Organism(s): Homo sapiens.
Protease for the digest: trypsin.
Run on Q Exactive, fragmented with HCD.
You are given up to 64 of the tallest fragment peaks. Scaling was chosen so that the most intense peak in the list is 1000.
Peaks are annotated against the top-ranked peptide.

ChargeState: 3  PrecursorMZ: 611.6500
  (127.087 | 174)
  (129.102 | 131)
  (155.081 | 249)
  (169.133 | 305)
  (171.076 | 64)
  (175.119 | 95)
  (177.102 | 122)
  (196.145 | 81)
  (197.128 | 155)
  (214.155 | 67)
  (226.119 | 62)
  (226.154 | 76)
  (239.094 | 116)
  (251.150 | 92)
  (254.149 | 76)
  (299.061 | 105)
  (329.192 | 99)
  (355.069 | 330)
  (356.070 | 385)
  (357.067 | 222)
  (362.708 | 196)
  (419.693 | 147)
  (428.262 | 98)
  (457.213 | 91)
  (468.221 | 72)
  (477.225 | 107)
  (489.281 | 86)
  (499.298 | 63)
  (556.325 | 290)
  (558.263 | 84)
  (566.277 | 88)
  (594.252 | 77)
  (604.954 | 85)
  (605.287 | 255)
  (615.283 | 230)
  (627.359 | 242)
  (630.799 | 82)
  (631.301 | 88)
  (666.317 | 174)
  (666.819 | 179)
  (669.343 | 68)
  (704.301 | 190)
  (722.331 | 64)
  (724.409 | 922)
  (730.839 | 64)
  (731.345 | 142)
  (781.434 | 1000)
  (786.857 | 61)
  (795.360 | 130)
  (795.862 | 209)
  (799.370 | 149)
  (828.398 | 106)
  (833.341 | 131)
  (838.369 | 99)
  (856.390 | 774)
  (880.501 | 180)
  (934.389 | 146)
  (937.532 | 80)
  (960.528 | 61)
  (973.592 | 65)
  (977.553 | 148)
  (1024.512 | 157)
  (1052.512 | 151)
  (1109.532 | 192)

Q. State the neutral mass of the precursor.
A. Using (m/z − 1.00728) × 3, the mass is 1831.928 Da.

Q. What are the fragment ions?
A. y1 +R = 175.119 | y3 +GP = 329.192 | y4 +V = 428.262 | y5 +A = 499.298 | y6 +G = 556.325 | y7 +A = 627.359 | y8 +P = 724.409 | y8++ = 362.708 | y9 +G = 781.434 | y10 +V = 880.501 | y11 +P = 977.553 | y11++ = 489.281 | b4 = 457.213 | b5 +T = 558.263 | b6 +G = 615.283 | b8 +PS = 799.370 | b9 +G = 856.390 | b10++ +P = 477.225 | b11 +V = 1052.512 | b12 +G = 1109.532 | y11-NH3 = 960.528 | b9-H2O++ = 419.693 | b10-H2O++ = 468.221 | b14-NH3++ = 630.799 | a9 = 828.398 | a11 = 1024.512 | internal GP-CO = 127.087 | internal GP = 155.081 | internal PV-CO = 169.133 | internal PV = 197.128 | internal GPA = 226.119 | internal GPV = 254.149 | b14-NH3++ isotope = 631.301

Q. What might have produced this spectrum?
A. NRGETGPSGPVGPAGAVGPR
Match probability: 0.99
Not ruled out: none

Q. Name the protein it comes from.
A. Collagen alpha-2(I) chain (COL1A2, P08123), residues 977 to 996.